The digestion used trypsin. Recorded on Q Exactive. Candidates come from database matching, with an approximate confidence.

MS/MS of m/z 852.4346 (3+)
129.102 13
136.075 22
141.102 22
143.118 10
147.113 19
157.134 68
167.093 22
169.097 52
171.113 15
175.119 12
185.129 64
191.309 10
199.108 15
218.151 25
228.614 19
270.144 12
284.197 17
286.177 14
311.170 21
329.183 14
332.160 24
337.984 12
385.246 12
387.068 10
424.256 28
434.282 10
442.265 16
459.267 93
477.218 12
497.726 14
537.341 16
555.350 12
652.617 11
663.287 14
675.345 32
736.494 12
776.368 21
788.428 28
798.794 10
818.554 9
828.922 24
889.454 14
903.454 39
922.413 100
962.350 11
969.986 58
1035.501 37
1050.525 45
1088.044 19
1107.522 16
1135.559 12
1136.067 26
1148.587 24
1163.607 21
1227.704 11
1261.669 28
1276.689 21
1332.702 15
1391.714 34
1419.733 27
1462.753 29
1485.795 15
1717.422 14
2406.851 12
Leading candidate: AITPAYPANH(cam)ADIIFDITDGNLR [fairly high]
Chemical formula: C114H175N31O36
Calculated monoisotopic mass: 2554.2816 Da
Error: +0.1 ppm
Bond coverage: 14 of 22
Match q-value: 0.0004
Observed mass: 2554.282 Da
Residues whose order the peaks leave open: A1-I2, P4-Y6, P7-N9, T18-D19, G20-L22
Peak annotations: 136.075 [imm. Y] | 141.102 [int. PA-CO] | 157.134 [a2] | 169.097 [int. PA] | 171.113 [int. TP-CO] | 175.119 [y1] | 185.129 [b2] | 199.108 [int. TP] | 270.144 [int. TPA] | 286.177 [b3] | 332.160 [int. PAY] | 459.267 [y4] | 477.218 [int. PANH(cam)] | 663.287 [int. PANH(cam)AD] | 675.345 [y6] | 788.428 [y7] | 828.922 [y14^2] | 903.454 [y8] | 969.986 [y17^2] | 1050.525 [y9] | 1135.559 [y20^2] | 1136.067 [y20^2 isotope] | 1163.607 [y10] | 1276.689 [y11] | 1391.714 [y12] | 1462.753 [y13]